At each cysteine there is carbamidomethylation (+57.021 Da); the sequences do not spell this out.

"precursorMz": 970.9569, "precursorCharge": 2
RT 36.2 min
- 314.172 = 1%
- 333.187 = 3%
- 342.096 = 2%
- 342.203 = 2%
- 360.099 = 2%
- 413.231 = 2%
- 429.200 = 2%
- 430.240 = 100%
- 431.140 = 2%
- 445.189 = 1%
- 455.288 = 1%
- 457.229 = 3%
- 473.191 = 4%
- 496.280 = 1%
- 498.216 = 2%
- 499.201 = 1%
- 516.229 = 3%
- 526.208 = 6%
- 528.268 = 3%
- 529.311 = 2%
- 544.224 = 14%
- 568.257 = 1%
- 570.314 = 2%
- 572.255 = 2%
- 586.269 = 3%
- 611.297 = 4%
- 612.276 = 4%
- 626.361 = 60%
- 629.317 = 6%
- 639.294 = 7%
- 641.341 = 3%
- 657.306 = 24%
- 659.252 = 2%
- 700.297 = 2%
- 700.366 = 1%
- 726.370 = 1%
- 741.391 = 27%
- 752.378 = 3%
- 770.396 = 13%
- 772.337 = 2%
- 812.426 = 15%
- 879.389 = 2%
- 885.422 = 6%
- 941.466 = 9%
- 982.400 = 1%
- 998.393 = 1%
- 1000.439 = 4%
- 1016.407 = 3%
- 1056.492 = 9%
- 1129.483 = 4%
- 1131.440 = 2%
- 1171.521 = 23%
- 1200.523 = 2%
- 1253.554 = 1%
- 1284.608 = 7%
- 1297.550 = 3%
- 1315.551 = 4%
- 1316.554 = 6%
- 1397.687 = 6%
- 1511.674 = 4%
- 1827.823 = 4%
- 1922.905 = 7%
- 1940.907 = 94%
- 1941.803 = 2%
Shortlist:
  LAEDDLLDDEADPVPASR | 0.99
Elemental formula: C81H129N21O34
Calculated mass: 1939.9011 Da
Backbone bonds with an ion: 14 of 17
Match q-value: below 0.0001
Species: Caulobacter vibrioides
Measured neutral mass: 1939.899 Da
Stretches of unproven order: A2-E3, A16-R18
Peak identities: b(3)+ at 314.172 | y(3)+ at 333.187 | internal DLL at 342.203 | b(4)+ at 429.200 | y(4)+ at 430.240 | internal AEDD at 431.140 | internal DDLL at 457.229 | a(5)+ at 516.229 | b(5)-H2O+ at 526.208 | y(5)+ at 529.311 | b(5)+ at 544.224 | y(11)++ at 586.269 | y(6)+ at 626.361 | a(6)+ at 629.317 | b(6)-H2O+ at 639.294 | b(6)+ at 657.306 | y(7)+ at 741.391 | b(7)-H2O+ at 752.378 | b(7)+ at 770.396 | y(8)+ at 812.426 | b(8)+ at 885.422 | y(9)+ at 941.466 | b(9)+ at 1000.439 | y(10)+ at 1056.492 | b(10)+ at 1129.483 | y(11)+ at 1171.521 | b(11)+ at 1200.523 | y(12)+ at 1284.608 | b(12)-H2O+ at 1297.550 | b(12)+ at 1315.551 | b(12)+ M+1 at 1316.554 | y(13)+ at 1397.687 | b(14)+ at 1511.674 | y(17)+ at 1827.823 | precursor+ at 1940.907

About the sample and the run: This sample is of Caulobacter vibrioides NA1000 origin. Experimental condition: strain: NA1000; material: whole cells. Proteins were proteolysed with trypsin. These spectra were measured on timsTOF Pro.